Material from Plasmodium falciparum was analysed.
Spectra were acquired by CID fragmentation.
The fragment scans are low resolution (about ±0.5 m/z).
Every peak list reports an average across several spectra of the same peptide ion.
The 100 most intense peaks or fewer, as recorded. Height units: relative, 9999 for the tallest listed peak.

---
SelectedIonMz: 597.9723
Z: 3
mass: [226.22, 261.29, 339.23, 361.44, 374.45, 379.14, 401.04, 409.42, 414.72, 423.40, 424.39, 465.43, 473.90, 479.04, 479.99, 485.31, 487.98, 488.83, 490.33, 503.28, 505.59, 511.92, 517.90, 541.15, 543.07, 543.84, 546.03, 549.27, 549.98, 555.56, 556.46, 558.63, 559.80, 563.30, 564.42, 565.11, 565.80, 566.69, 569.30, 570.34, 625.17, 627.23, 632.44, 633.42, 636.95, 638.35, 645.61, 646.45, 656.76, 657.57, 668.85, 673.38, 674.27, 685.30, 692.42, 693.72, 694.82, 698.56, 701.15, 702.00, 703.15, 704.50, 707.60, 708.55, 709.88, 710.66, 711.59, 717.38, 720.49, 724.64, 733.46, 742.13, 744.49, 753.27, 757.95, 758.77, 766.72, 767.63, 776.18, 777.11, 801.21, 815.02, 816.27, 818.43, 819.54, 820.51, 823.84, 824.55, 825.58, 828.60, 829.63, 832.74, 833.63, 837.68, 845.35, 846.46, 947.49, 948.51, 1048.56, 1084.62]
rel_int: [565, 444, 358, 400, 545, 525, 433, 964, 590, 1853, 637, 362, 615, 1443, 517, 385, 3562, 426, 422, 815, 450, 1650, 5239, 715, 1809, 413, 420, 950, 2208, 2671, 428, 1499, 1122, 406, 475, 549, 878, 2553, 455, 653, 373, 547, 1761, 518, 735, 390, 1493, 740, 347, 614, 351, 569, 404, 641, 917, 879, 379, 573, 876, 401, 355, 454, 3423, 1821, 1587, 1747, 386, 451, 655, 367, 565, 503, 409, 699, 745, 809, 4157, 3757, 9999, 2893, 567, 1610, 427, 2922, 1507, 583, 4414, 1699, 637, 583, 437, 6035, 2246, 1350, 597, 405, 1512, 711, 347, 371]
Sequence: KIHTVEHEWEELNK (99%)
Modifications: none; Formula: C80H122N22O25; Calculated mass: 1790.8951 Da
Assigned peaks:
261.29 y2
374.45 y3
503.28 y4
632.44 y5
818.43 y6
947.49 y7
1084.62 y8
543.07 y8^2
707.60 y11^2
776.18 y12^2
517.90 y12^3
832.74 y13^2
555.56 y13^3
423.40 b7^2
487.98 b8^2
645.61 b10^2
709.88 b11^2
766.72 b12^2
823.84 b13^2
479.04 b8-H2O^2
701.15 b11-H2O^2
633.42 y5+i
819.54 y6+i
948.51 y7+i